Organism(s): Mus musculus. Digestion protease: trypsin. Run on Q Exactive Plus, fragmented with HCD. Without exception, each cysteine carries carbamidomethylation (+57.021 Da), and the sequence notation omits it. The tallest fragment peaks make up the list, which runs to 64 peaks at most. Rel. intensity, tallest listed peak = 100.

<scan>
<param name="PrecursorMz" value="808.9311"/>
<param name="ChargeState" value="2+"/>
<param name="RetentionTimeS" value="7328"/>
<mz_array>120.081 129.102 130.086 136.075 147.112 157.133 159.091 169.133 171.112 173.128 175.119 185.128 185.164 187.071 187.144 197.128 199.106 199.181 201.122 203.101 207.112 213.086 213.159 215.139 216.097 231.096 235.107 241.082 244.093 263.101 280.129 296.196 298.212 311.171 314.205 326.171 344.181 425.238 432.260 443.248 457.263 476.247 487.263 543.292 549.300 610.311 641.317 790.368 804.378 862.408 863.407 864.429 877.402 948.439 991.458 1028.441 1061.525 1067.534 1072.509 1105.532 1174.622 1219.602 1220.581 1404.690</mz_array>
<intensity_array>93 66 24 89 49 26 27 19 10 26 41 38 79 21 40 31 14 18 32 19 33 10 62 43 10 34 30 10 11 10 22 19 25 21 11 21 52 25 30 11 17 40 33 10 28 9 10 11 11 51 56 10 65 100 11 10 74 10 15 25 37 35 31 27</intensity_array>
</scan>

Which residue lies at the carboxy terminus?
K, that is, lysine.

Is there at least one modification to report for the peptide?
Nope.

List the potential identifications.
VLTELLASNDEWVK (99%)

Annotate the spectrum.
129.10 is y_1-H2O | 130.09 is y_1-NH3 | 147.11 is y_1 | 159.09 is imm W | 185.16 is a_2 | 213.16 is b_2 | 296.20 is b_3-H2O | 298.21 is internal LLA | 314.21 is b_3 | 326.17 is internal LTE-H2O | 344.18 is internal LTE | 425.24 is b_4-H2O | 432.26 is y_3 | 443.25 is b_4 | 457.26 is internal LTEL | 543.29 is y_4-H2O | 790.37 is y_6 | 877.40 is y_7 | 948.44 is y_8 | 1061.53 is y_9 | 1404.69 is y_12

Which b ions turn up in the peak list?
b2, b3 and b4.

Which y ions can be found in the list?
y1, y3, y6, y7, y8, y9 and y12.